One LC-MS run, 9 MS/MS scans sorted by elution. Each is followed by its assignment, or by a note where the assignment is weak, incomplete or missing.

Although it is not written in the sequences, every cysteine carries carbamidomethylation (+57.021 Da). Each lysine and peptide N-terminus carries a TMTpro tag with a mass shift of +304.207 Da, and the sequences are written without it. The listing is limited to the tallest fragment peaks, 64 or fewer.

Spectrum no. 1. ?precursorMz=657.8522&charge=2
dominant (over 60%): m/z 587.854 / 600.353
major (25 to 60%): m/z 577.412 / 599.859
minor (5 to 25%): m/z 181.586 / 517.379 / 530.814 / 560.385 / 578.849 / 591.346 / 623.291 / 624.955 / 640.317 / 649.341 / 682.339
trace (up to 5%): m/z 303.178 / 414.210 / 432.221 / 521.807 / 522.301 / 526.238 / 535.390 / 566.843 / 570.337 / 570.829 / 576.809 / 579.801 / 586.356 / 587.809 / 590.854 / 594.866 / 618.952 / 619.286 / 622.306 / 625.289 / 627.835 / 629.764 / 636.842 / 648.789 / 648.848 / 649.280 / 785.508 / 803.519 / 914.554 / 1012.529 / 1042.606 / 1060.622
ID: VRS[Phospho]REQR - 90%
Fragment ions: 303.178 (y2+), 432.221 (y3+), 560.385 (b2+), 1012.529 (b5+), 414.210 (y3-H2O+), 785.508 (b4-H3PO4+), 914.554 (b5-H3PO4+), 1042.606 (b6-H3PO4+), 521.807 (b6-H3PO4++), 648.848 (parent-H2O++), 649.341 (parent-NH3++)

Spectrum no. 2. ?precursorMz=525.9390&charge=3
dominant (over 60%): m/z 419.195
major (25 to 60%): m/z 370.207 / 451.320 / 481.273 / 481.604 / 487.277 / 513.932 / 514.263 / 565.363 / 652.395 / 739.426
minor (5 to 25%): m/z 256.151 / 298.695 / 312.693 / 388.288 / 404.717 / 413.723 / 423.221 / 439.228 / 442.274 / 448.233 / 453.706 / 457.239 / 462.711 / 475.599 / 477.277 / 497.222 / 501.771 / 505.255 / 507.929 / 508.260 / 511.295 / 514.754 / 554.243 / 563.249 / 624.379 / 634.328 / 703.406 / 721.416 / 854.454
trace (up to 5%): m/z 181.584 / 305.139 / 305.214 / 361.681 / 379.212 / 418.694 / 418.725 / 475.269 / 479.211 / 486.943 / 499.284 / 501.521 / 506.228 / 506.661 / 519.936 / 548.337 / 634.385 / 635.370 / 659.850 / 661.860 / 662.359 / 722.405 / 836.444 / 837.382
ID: HS[Phospho]LDSSNK - 99%
Fragment ions: 451.320 (y1+), 565.363 (y2+), 652.395 (y3+), 739.426 (y4+), 854.454 (y5+), 442.274 (b1+), 305.139 (b2++), 361.681 (b3++), 837.382 (b4+), 419.195 (b4++), 462.711 (b5++), 506.228 (b6++), 563.249 (b7++), 548.337 (y2-NH3+), 634.385 (y3-H2O+), 635.370 (y3-NH3+), 721.416 (y4-H2O+), 722.405 (y4-NH3+), 836.444 (y5-H2O+), 418.725 (y5-H2O++), 475.269 (y6-H2O++), 511.295 (b2-H3PO4+), 256.151 (b2-H3PO4++), 624.379 (b3-H3PO4+), 312.693 (b3-H3PO4++), 370.207 (b4-H3PO4++), 413.723 (b5-H3PO4++), 453.706 (b5-H2O++), 457.239 (b6-H3PO4++), 497.222 (b6-H2O++), 514.263 (b7-H3PO4++), 554.243 (b7-H2O++), 519.936 (parent-H2O+++), 305.214 (whole tag)

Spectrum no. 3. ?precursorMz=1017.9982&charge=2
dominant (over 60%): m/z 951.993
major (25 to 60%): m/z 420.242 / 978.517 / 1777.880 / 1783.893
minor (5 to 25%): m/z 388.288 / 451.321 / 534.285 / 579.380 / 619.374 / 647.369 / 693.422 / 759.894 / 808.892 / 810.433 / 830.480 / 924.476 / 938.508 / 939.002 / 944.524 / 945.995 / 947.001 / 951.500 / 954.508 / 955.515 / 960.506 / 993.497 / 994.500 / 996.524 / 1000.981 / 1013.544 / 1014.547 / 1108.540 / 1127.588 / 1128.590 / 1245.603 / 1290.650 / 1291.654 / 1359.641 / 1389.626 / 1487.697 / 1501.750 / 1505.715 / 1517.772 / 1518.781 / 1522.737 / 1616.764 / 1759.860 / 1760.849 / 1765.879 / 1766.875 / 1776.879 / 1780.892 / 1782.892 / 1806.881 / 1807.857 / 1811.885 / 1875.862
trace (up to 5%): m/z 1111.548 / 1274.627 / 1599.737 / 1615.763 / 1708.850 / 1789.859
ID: DNIYNS[Phospho]NHNQK - 99%
Fragment ions: 451.321 (y1+), 579.380 (y2+), 693.422 (y3+), 830.480 (y4+), 944.524 (y5+), 1615.763 (y10+), 420.242 (b1+), 534.285 (b2+), 647.369 (b3+), 810.433 (b4+), 924.476 (b5+), 1013.544 (y6-H3PO4+), 1127.588 (y7-H3PO4+), 1290.650 (y8-H3PO4+), 1517.772 (y10-H3PO4+), 993.497 (b6-H3PO4+), 619.374 (a3+), 994.500 (b6-H3PO4+ isotope), 1014.547 (y6-H3PO4+ isotope), 1128.590 (y7-H3PO4+ isotope)

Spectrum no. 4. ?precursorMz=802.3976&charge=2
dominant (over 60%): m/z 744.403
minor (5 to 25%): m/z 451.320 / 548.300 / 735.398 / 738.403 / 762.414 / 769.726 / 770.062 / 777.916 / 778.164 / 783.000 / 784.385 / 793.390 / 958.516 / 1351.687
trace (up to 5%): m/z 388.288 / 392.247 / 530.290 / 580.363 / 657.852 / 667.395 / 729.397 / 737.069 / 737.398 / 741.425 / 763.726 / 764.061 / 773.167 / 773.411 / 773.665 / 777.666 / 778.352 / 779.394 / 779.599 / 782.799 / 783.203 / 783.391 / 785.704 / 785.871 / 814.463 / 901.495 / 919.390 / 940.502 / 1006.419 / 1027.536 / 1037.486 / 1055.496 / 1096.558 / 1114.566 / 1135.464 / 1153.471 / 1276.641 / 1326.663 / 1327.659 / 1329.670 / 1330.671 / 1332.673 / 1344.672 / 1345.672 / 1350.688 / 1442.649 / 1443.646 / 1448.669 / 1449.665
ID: SSS[Phospho]GSFSEK - 80%; else SS[Phospho]SGSFSEK - 15%
Same sequence; the site is what is uncertain.
Fragment ions (top candidate): 451.320 (y1+), 580.363 (y2+), 667.395 (y3+), 814.463 (y4+), 901.495 (y5+), 958.516 (y6+), 392.247 (b1+), 1153.471 (b8+), 940.502 (y6-H2O+), 1027.536 (y7-H3PO4+), 1114.566 (y8-H3PO4+), 548.300 (b3-H3PO4+), 919.390 (b6-H2O+), 1006.419 (b7-H2O+), 1055.496 (b8-H3PO4+), 1135.464 (b8-H2O+), 793.390 (parent-H2O++)

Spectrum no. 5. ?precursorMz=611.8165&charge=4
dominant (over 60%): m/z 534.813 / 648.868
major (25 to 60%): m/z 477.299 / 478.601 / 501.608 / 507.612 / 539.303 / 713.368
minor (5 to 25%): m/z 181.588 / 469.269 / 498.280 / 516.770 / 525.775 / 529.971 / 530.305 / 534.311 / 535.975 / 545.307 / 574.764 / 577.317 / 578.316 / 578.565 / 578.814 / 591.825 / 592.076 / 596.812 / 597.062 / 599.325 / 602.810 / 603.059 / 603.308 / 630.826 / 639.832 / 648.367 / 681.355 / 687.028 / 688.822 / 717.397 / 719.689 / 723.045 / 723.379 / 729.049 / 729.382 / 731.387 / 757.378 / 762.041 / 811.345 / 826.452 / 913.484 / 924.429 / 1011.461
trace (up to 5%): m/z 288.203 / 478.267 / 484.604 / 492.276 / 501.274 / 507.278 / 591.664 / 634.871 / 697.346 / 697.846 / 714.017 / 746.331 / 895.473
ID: TKDDVEHSINS[Phospho]NQIR - 99%
Fragment ions: 288.203 (y2+), 530.305 (y4+), 811.345 (y6+), 924.429 (y7+), 1011.461 (y8+), 574.764 (y9++), 688.822 (y11++), 746.331 (y12++), 477.299 (b3++), 534.813 (b4++), 648.868 (b6++), 717.397 (b7++), 478.601 (b7+++), 507.612 (b8+++), 545.307 (b9+++), 719.689 (b13+++), 757.378 (b14+++), 599.325 (y5-H3PO4+), 713.368 (y6-H3PO4+), 826.452 (y7-H3PO4+), 913.484 (y8-H3PO4+), 525.775 (y9-H3PO4++), 639.832 (y11-H3PO4++), 697.346 (y12-H3PO4++), 697.846 (y12-H3PO4++ isotope)

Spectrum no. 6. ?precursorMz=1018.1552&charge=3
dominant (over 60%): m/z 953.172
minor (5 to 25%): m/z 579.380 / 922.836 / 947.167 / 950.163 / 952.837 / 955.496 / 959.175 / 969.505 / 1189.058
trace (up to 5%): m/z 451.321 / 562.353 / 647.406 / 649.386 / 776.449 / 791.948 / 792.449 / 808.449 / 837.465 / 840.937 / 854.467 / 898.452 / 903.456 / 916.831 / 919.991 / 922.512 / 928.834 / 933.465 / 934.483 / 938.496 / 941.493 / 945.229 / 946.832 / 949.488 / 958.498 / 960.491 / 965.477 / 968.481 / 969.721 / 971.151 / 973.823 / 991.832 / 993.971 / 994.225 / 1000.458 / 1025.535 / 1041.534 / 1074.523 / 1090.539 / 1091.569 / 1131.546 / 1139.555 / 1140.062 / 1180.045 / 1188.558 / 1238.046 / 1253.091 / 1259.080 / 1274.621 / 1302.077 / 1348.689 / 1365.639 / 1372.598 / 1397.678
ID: QTIEGGEAS[Phospho]DKCS[Phospho]INDQK - 90%
Fragment ions: 451.321 (y1+), 579.380 (y2+), 808.449 (y4+), 840.937 (y8++), 898.452 (y9++), 647.406 (b3+), 776.449 (b4+), 1372.598 (b10+), 562.353 (y2-NH3+), 791.948 (y8-H3PO4++), 968.481 (y11-H3PO4++), 1302.077 (y17-NH3++), 1274.621 (b10-H3PO4+), 1188.558 (b16-H3PO4++), 792.449 (y8-H3PO4++ isotope)

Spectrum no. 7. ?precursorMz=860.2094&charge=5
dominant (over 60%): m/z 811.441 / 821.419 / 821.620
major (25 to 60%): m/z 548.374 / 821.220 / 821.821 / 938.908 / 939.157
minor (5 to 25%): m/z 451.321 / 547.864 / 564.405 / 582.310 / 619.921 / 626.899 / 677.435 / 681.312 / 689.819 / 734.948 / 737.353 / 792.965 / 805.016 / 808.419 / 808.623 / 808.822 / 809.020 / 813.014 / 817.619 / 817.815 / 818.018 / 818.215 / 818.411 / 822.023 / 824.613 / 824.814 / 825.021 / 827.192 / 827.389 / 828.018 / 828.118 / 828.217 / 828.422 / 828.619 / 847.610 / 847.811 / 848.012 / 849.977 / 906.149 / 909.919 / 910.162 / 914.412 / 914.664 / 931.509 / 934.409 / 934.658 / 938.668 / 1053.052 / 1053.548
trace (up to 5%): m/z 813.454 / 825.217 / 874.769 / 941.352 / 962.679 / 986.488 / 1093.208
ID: DM[Oxidation]NINHKHES[Phospho]S[Phospho]DNEYDDDDKEIIK - 85%
Fragment ions: 451.321 (y1+), 564.405 (y2+), 619.921 (y5++), 677.435 (y6++), 734.948 (y7++), 849.977 (y9++), 931.509 (y10++), 1053.052 (y12++), 1053.548 (y12++ isotope)

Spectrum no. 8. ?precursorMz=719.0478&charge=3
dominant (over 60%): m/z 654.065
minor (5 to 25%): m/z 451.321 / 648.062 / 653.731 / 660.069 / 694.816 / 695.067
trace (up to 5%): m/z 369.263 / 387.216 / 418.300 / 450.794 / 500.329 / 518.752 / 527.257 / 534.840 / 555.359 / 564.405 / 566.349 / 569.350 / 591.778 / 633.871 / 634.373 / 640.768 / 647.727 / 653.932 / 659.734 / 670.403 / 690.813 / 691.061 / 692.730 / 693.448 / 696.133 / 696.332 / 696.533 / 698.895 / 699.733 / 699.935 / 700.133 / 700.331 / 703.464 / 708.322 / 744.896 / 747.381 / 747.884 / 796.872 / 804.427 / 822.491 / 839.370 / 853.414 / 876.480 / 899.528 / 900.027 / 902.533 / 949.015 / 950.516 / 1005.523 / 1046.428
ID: KYVS[Phospho]S[Phospho]EELK - 90%
Fragment ions: 451.321 (y1+), 564.405 (y2+), 693.448 (y3+), 822.491 (y4+), 369.263 (b1++), 450.794 (b2++), 500.329 (b3++), 534.840 (b4-H3PO4++), 747.381 (b7-H3PO4++), 747.884 (b7-H3PO4++ isotope)

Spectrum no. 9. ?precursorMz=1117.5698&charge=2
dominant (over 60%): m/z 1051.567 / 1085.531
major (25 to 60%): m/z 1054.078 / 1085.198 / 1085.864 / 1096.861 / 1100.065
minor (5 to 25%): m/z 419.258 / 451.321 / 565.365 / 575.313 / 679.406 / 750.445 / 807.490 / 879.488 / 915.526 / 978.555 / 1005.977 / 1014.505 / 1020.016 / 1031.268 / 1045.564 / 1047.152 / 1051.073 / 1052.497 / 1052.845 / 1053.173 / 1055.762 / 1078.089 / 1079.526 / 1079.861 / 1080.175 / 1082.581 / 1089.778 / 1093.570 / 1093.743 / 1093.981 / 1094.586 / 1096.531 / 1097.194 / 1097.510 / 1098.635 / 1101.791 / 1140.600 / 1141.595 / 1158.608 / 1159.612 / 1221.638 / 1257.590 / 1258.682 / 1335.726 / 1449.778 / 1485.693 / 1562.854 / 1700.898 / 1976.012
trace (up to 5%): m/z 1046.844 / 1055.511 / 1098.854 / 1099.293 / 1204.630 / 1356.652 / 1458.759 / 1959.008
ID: NSS[Phospho]LNIQDVEANNK - 60%; else NS[Phospho]SLNIQDVEANNK - 40%
Same sequence; the site is what is uncertain.
Fragment ions (top candidate): 451.321 (y1+), 565.365 (y2+), 679.406 (y3+), 750.445 (y4+), 879.488 (y5+), 978.555 (y6+), 1221.638 (y8+), 419.258 (b1+), 575.313 (b3-H3PO4+), 915.526 (b6-H3PO4+), 1158.608 (b8-H3PO4+)

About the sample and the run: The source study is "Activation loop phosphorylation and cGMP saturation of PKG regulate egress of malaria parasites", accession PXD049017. Organism: Plasmodium falciparum 3D7. The study examines how stimulation loop phosphorylation (T695) and cGMP binding regulate the Plasmodium falciparum cGMP-dependent protein kinase PKG during egress. Schizonts from a PKG-GFP control line and rapamycin-treated T695A and T695E mutant lines were synchronised with compound 2, released for 15 minutes, and profiled by TMTpro 18-plex phosphoproteomics. All conditions are mixed in each run. Sample details: strain: 3D7; material: schizonts; treatment: compound 2 for 2 h then washout for 15 min; extract: phosphopeptides (SMOAC TiO2 and Fe-NTA), high pH reversed-phase fraction; tmt mix: PKG-GFP control, pkg T695A and pkg T695E lines (rapamycin treated), 3 biological x 2 technical replicates; fraction: 4. Protease used: trypsin. The measurements used Orbitrap Eclipse as the mass spectrometer and CID for fragmentation.